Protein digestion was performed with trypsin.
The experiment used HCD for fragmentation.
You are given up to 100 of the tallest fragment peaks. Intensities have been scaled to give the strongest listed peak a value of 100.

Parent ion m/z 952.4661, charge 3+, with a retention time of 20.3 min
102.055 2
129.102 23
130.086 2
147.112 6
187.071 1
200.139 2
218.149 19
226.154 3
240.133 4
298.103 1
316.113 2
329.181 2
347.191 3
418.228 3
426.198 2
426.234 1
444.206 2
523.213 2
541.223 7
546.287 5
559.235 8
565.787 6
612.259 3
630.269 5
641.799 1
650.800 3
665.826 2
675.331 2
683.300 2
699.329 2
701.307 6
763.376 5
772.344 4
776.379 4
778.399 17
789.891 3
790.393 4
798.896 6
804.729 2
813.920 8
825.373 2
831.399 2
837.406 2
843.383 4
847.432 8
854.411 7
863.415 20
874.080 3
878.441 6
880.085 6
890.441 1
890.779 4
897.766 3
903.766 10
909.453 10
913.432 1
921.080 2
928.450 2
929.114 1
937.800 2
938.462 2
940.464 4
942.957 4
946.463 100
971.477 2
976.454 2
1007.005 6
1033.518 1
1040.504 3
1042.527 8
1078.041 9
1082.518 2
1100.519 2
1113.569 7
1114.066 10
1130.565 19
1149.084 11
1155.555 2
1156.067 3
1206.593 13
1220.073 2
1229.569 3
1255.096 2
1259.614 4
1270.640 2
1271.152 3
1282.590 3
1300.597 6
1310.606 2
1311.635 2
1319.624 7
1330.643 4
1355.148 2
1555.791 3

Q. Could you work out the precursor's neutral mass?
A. 2854.376 Da; that is (m/z − 1.00728) times 3.

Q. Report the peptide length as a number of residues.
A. Length: 28 residues.

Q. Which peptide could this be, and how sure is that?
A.
1) EGEKDAAAAKEEAPKAEPEKTEGAAEAK 99%

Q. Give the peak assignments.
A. 147.112 is y(1) | 218.149 is y(2) | 347.191 is y(3) | 418.228 is y(4) | 546.287 is y(6) | 675.331 is y(7) | 776.379 is y(8) | 1033.518 is y(10) | 1130.565 is y(11) | 565.787 is y(11)++ | 1259.614 is y(12) | 1330.643 is y(13) | 665.826 is y(13)++ | 1555.791 is y(15) | 778.399 is y(15)++ | 813.920 is y(16)++ | 878.441 is y(17)++ | 942.957 is y(18)++ | 1007.005 is y(19)++ | 1042.527 is y(20)++ | 1078.041 is y(21)++ | 1113.569 is y(22)++ | 1149.084 is y(23)++ | 1206.593 is y(24)++ | 1270.640 is y(25)++ | 847.432 is y(25)+++ | 890.441 is y(26)+++ | 909.453 is y(27)+++ | 187.071 is b(2) | 316.113 is b(3) | 444.206 is b(4) | 559.235 is b(5) | 630.269 is b(6) | 701.307 is b(7) | 772.344 is b(8) | 843.383 is b(9) | 971.477 is b(10) | 1100.519 is b(11) | 1229.569 is b(12) | 1300.597 is b(13) | 650.800 is b(13)++ | 699.329 is b(14)++ | 763.376 is b(15)++ | 798.896 is b(16)++ | 863.415 is b(17)++ | 976.454 is b(19)++ | 1040.504 is b(20)++ | 1155.555 is b(22)++ | 1255.096 is b(25)++ | 1319.624 is b(26)++ | 1355.148 is b(27)++ | 129.102 is y(1)-H2O | 130.086 is y(1)-NH3 | 200.139 is y(2)-H2O | 329.181 is y(3)-H2O | 298.103 is b(3)-H2O | 426.198 is b(4)-H2O | 541.223 is b(5)-H2O | 612.259 is b(6)-H2O | 683.300 is b(7)-H2O | 825.373 is b(9)-H2O | 1082.518 is b(11)-H2O | 1282.590 is b(13)-H2O | 641.799 is b(13)-H2O++ | 789.891 is b(16)-H2O++ | 854.411 is b(17)-H2O++ | 102.055 is a(1) | 946.463 is precursor-H2O+++ | 226.154 is int(PK) | 426.234 is int(EAPK) | 790.393 is b(16)-H2O++ iso1 | 1114.066 is y(22)++ iso1 | 1271.152 is y(25)++ iso1